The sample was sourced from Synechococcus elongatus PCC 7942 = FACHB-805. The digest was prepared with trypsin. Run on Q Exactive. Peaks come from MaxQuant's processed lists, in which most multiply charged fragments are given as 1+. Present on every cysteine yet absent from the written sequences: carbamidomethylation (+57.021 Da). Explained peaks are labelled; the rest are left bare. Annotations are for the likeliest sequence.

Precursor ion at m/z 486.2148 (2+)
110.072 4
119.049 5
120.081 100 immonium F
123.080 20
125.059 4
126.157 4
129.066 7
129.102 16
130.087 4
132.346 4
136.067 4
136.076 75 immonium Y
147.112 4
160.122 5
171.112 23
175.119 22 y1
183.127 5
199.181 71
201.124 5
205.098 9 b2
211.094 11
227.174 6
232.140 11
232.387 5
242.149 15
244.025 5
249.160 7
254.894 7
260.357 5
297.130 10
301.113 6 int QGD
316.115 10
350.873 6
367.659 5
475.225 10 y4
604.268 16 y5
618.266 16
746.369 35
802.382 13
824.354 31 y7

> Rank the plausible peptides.
FGYEQGDR (95%)

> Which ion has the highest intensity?
The ion immonium F accounts for m/z 120.081: the immonium ion of phenylalanine.

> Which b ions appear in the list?
b2.

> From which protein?
Diguanylate cyclase with GAF sensor (Synpcc7942_1643, Q31MP6), residues 389 to 396.